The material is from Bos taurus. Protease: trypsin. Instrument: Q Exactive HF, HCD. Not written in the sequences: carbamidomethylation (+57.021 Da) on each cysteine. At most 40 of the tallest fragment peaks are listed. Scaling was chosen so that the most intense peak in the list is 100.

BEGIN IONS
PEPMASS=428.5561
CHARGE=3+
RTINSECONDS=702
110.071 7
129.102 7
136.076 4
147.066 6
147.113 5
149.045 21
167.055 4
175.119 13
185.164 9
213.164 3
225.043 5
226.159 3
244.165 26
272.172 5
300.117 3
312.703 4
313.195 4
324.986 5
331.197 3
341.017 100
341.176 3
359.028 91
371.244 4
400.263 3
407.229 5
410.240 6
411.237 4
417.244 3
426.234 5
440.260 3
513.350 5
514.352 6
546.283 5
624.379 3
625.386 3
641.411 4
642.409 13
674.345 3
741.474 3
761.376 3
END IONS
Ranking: {"KEPAPSGAELER": "fairly high, 90%"}
Formula: C54H90N16O20
Theoretical neutral mass: 1282.6517 Da
Error: -4.1 ppm
Backbone bonds with an ion: 6 of 11
From protein: LIM domain 7 (LMO7, A0A3Q1M7E1)
Protein positions: 1560-1571
Precursor neutral mass: 1282.646 Da
Assigned peaks:
m/z 175.119: y1
m/z 417.244: y3
m/z 546.283: y4
m/z 674.345: y6
m/z 761.376: y7
m/z 426.234: b4